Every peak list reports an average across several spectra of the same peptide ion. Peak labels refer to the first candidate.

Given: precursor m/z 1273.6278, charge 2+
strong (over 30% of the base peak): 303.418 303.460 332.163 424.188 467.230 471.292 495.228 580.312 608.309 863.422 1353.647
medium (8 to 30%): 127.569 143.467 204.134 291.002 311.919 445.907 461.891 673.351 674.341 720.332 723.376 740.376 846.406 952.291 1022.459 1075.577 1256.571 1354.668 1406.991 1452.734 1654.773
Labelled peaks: 495.23 -> b4; 332.16 -> b3; 471.29 -> y5; 863.42 -> y8; 580.31 -> a5; 467.23 -> a4; 608.31 -> b5; 424.19 -> int M[+15.9949]YI; 673.35 -> y7; 204.13 -> y2; 1075.58 -> y10; 1452.73 -> y13
Top hit: LAM[+15.9949]YIQGVDSVYDLVW[+3.9949]SDGPLGK [almost certain, 99%]
Modified residues: oxidation on M3 and oxidation to kynurenine on W16
Share of listed intensity explained: 51%
Bond coverage: 9 of 22
Protein's organism: Escherichia coli
Order not fixed by the main ion series: L1-M3, Q6-S10, V11-D13, L14-V15, S17-D18, G19-L21, G22-K23

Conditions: Source species: Escherichia coli. MS2 fragmentation method: HCD.